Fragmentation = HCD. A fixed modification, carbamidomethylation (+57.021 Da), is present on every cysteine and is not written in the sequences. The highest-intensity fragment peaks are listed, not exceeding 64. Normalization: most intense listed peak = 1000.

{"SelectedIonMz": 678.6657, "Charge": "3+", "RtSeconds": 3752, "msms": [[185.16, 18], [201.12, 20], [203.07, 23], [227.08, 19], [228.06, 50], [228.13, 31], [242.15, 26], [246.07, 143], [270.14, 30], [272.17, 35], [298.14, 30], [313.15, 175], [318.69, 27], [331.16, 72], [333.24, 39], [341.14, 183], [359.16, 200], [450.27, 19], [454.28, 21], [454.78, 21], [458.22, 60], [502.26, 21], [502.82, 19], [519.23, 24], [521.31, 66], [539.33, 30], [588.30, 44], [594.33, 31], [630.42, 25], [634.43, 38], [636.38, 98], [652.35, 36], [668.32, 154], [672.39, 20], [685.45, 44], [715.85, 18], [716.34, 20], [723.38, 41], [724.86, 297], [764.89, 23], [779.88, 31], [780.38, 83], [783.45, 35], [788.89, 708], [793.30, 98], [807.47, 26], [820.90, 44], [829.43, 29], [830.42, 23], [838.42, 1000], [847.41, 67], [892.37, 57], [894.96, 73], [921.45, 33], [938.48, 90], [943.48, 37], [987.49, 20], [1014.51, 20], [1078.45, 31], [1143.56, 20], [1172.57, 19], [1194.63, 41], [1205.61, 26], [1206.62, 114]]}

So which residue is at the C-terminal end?
Phenylalanine, written F.

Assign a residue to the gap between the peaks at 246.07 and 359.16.
That is a gap of 113.09, so it matches leucine or isoleucine (L/I) (residue mass 113.08).

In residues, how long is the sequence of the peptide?
The peptide has 17 residues.

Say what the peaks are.
847.41: y7
502.26: y8^2 +R
588.30: y10^2 +TA
668.32: y11^2 +C
724.86: y12^2 +L
788.89: y13^2 +Q
838.42: y14^2 +V
894.96: y15^2 +I
938.48: y16^2 +S
246.07: b2 +(carb)-DS
359.16: b3 +I
458.22: b4 +V
715.85: y12-H2O^2
716.34: y12-NH3^2
779.88: y13-H2O^2
780.38: y13-NH3^2
228.06: b2-H2O
341.14: b3-H2O
331.16: a3
201.12: SI internal
228.13: VQ internal
242.15: QL internal

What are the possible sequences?
1. (carb)-DSIVQLCTARPERPMAF - 99%